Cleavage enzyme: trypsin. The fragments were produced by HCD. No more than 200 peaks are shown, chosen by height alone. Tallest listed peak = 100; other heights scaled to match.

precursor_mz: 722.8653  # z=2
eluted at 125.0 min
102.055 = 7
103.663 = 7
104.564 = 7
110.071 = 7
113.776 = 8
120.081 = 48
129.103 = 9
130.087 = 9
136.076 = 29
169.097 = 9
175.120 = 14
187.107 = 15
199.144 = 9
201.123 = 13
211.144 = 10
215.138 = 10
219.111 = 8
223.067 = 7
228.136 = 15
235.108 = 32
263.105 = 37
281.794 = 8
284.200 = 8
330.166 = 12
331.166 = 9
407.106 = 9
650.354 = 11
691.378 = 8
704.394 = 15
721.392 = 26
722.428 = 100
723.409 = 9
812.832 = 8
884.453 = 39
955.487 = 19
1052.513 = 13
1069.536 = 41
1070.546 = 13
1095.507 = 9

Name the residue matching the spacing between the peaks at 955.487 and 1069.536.
Observed difference: 114.049. Matching residue: asparagine (N). Residue mass: 114.043.

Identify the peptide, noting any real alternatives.
DFINAYASFLQR (99%)

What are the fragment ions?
[(175.120, "y1"), (650.354, "y5"), (884.453, "y7"), (955.487, "y8"), (1069.536, "y9"), (263.105, "b2"), (1052.513, "y9-NH3"), (235.108, "a2"), (120.081, "imm. F"), (136.076, "imm. Y"), (1070.546, "y9 iso1")]